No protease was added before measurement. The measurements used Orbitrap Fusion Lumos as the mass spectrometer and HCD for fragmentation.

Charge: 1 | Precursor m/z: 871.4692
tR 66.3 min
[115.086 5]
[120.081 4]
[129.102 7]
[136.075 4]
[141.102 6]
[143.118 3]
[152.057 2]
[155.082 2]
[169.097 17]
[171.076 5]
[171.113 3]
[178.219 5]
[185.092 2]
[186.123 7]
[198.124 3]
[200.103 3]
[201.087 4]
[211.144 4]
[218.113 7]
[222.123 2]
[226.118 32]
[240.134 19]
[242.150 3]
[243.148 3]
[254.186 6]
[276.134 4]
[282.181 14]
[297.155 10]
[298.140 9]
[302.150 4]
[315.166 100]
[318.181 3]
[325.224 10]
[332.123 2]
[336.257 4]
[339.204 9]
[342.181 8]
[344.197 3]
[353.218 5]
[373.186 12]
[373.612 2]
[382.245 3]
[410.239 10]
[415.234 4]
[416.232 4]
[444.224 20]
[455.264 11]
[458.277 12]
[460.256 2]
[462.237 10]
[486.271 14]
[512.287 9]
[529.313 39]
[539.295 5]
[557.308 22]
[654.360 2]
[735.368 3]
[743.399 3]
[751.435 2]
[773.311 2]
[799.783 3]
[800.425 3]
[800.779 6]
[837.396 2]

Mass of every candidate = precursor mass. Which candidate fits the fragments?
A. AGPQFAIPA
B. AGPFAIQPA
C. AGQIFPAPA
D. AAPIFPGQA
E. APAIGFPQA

Selected: E, APAIGFPQA. Per candidate, the matched b and y ions number 3 for A, 7 for B, 2 for C, 5 for D and 10 for E.

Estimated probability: 99%
Ion assignments: 120.08 is F immonium, 141.10 is a2, 169.10 is b2, 200.10 is y2-H2O, 218.11 is y2, 240.13 is b3, 242.15 is internal-AIG, 282.18 is internal-PAI, 297.16 is y3-H2O, 302.15 is internal-GFP, 315.17 is y3, 318.18 is internal-IGF, 325.22 is a4, 339.20 is internal-PAIG, 353.22 is b4, 373.19 is internal-FPQ, 382.25 is a5, 410.24 is b5, 415.23 is internal-IGFP, 444.22 is y4-H2O, 462.24 is y4, 486.27 is internal-PAIGF, 529.31 is a6, 539.30 is b6-H2O, 557.31 is b6, 654.36 is b7, 800.43 is y8